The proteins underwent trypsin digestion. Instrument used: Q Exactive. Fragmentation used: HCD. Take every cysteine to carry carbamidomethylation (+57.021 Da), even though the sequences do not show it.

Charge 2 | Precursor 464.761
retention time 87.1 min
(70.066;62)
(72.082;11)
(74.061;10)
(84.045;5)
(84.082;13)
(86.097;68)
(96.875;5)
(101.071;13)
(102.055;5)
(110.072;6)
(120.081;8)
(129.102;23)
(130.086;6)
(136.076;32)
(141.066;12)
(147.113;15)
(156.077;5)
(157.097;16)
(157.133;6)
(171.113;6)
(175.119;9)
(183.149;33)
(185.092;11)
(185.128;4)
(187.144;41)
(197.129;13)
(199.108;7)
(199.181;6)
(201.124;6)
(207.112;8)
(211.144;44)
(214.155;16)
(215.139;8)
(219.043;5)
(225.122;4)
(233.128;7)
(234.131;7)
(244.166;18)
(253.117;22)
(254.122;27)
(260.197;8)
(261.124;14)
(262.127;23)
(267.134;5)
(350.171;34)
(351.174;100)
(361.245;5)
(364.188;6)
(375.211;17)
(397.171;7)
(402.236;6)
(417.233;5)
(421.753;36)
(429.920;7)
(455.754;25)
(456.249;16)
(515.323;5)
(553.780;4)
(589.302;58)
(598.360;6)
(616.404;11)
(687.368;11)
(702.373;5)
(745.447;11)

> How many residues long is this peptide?
The peptide has 9 residues.

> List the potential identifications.
QLGDLSAPK - very strong

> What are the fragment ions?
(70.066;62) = imm. P
(72.082;11) = ?
(74.061;10) = ?
(84.045;5) = imm. Q-NH3
(84.082;13) = imm. K-NH3
(86.097;68) = imm. L/I
(96.875;5) = ?
(101.071;13) = a1
(102.055;5) = ?
(110.072;6) = ?
(120.081;8) = ?
(129.102;23) = y1-H2O
(130.086;6) = y1-NH3
(136.076;32) = ?
(141.066;12) = ?
(147.113;15) = y1
(156.077;5) = ?
(157.097;16) = ?
(157.133;6) = ?
(171.113;6) = ?
(175.119;9) = ?
(183.149;33) = ?
(185.092;11) = ?
(185.128;4) = ?
(187.144;41) = ?
(197.129;13) = ?
(199.108;7) = ?
(199.181;6) = ?
(201.124;6) = ?
(207.112;8) = ?
(211.144;44) = ?
(214.155;16) = a2
(215.139;8) = ?
(219.043;5) = ?
(225.122;4) = b2-NH3
(233.128;7) = ?
(234.131;7) = ?
(244.166;18) = y2
(253.117;22) = ?
(254.122;27) = ?
(260.197;8) = ?
(261.124;14) = ?
(262.127;23) = ?
(267.134;5) = ?
(350.171;34) = ?
(351.174;100) = ?
(361.245;5) = ?
(364.188;6) = ?
(375.211;17) = ?
(397.171;7) = b4-NH3
(402.236;6) = y4
(417.233;5) = ?
(421.753;36) = ?
(429.920;7) = ?
(455.754;25) = p-H2O++
(456.249;16) = p-NH3++
(515.323;5) = y5
(553.780;4) = ?
(589.302;58) = ?
(598.360;6) = ?
(616.404;11) = ?
(687.368;11) = y7
(702.373;5) = ?
(745.447;11) = ?

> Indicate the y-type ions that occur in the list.
y1, y2, y4, y5 and y7.

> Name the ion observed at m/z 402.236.
m/z 402.236, ion y4, the last 4 residues (SAPK), charge 1+.

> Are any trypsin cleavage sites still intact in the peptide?
Zero missed sites.